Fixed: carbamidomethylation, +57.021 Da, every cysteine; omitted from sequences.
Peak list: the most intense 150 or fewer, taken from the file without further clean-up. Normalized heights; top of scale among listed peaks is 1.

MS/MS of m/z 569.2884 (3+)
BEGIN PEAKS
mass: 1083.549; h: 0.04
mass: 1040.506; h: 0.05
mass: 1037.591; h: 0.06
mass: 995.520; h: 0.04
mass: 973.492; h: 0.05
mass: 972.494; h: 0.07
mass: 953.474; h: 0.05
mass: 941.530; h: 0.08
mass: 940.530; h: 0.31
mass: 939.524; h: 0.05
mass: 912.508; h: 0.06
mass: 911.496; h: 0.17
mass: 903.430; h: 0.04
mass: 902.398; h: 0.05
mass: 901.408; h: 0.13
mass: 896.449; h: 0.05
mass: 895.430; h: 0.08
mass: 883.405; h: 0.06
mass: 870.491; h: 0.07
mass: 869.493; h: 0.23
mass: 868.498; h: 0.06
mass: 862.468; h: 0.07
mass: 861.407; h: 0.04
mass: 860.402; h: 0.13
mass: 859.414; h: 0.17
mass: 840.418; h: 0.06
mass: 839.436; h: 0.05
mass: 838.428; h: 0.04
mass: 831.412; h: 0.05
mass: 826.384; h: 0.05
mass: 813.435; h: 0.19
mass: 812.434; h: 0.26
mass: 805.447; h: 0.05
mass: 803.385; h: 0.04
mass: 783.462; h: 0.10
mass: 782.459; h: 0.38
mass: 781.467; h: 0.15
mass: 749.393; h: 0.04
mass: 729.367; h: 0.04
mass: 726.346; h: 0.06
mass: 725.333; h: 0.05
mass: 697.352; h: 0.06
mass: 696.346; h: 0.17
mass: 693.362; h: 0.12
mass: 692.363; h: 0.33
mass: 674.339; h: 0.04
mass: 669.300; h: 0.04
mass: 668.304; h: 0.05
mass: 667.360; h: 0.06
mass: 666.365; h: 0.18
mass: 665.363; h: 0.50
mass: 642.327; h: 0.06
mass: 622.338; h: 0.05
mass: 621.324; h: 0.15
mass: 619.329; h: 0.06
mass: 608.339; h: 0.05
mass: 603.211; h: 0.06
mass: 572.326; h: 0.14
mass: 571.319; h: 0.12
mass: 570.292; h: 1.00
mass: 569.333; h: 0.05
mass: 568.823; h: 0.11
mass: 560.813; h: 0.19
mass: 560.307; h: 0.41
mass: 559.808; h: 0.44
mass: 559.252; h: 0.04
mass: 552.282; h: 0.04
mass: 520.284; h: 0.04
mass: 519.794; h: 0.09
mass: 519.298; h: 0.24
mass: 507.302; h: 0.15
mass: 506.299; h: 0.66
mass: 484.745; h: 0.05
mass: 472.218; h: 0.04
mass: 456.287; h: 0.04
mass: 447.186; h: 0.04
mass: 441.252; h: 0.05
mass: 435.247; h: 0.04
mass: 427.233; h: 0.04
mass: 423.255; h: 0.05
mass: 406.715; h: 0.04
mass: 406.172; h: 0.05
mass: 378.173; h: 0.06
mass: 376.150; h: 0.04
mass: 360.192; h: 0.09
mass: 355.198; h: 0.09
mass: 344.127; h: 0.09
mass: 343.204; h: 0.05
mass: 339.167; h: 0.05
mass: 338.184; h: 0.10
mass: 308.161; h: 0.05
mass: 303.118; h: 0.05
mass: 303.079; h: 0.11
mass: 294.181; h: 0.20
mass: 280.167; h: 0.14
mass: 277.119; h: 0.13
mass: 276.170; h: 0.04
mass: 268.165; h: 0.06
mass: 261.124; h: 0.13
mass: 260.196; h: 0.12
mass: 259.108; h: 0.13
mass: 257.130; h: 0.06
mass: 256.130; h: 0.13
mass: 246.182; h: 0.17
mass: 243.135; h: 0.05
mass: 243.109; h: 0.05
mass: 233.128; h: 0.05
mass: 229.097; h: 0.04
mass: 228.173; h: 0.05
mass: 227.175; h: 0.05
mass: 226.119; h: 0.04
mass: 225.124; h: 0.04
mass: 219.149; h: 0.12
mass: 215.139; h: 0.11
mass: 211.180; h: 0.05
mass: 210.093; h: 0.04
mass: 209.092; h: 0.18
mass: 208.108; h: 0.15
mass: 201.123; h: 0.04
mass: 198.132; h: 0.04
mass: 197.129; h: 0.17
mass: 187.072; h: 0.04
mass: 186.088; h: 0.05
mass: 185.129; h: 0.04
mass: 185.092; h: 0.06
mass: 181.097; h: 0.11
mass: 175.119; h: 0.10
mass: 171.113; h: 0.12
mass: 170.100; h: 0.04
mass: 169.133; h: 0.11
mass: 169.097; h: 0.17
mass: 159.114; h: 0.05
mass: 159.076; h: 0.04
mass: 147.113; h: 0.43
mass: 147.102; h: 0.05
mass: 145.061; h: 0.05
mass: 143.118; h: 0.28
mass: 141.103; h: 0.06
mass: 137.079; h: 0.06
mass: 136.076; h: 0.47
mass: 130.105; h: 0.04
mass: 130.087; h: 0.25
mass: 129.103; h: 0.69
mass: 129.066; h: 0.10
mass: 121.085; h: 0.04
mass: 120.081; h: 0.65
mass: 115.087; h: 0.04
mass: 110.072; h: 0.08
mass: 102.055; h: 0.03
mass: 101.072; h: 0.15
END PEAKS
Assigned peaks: y1 +K at 147.113, y2 +V at 246.182, y4 +PY at 506.299, y5 +D at 621.324, y6 +A at 692.363, y7 +L at 805.447, y8 +G at 862.468, b2 +GL at 171.113, b6 at 642.327, b7 +S at 729.367, b9 +N[Deamidated]G at 901.408, y1-H2O at 129.103, y1-NH3 at 130.087, y2-H2O at 228.173, b3-H2O²⁺ at 141.103, b8-H2O at 826.384, b9-H2O at 883.405, a2 at 143.118, int PMD at 344.127, int PYV at 360.192, int DPY at 376.150, int ADPY at 447.186, int PMDSN[Deamidated]G at 603.211, Y immonium at 136.076, y1-H2O M+1 at 130.105, Y immonium M+1 at 137.079, y4 M+1 at 507.302, y6 M+1 at 693.362
Hits: {"GLKPMDSN[Deamidated]GLADPYVK": 0.99}
Formula: C75H120N18O25S; Calculated monoisotopic mass: 1704.8393 Da; Matched intensity: 27%; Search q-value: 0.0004; From protein: Rabphilin-3A (RPH3A, Q9Y2J0); Protein's organism: Homo sapiens; Stretches of unproven order: G1-L2, K3-D6, P13-Y14

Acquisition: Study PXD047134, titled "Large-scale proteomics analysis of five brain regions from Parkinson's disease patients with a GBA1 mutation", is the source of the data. The biological source of the sample is Homo sapiens. Conditions of this sample: material: brain tissue; clinical group: idiopathic Parkinson's disease. The protease here was trypsin. The instrument was Q Exactive HF, and the fragmentation method was HCD.